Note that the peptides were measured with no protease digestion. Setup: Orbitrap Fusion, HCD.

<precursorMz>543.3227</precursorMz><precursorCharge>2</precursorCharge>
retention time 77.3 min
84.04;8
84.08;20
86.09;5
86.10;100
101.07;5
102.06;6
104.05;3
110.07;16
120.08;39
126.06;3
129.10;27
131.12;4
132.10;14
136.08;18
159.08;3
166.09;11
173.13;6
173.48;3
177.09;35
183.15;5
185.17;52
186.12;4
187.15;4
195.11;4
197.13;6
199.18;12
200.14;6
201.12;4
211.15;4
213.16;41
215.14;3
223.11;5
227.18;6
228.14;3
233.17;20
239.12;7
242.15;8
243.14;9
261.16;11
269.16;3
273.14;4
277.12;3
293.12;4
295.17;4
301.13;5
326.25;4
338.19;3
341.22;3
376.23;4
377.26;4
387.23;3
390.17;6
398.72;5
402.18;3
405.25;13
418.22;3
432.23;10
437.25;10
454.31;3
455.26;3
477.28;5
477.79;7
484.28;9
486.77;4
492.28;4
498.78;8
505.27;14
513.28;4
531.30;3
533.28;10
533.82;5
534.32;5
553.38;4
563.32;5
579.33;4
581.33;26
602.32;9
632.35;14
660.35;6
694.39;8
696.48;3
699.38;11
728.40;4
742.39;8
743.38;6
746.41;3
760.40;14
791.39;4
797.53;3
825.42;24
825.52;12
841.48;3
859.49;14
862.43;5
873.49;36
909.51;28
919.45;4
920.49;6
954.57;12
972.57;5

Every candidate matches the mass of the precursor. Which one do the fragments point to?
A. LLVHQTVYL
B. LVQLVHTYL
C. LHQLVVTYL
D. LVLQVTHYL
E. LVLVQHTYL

Option D.

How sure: 99%
Fragment assignments:
mz,ion
132.10,y1
295.17,y2
432.23,y3
533.28,y4
632.35,y5
760.40,y6
873.49,y7
437.25,y7 2+
972.57,y8
213.16,b2
326.25,b3
454.31,b4
553.38,b5
742.39,y6-H2O
743.38,y6-NH3
185.17,a2
534.32,precursor-H2O 2+
338.19,VTH internal
341.22,VLQ internal
402.18,THY internal
84.04,Q-NH3 immonium
86.10,L/I immonium
101.07,Q immonium
110.07,H immonium
136.08,Y immonium
Likely interfering peptide: VLYEPPPLSA/2 at m/z 543.30, with y2 177.09, b3 376.23, y4 387.23, y5 484.28, b4 505.27, y6 581.33, b5 602.32, b6 699.38, b8 909.51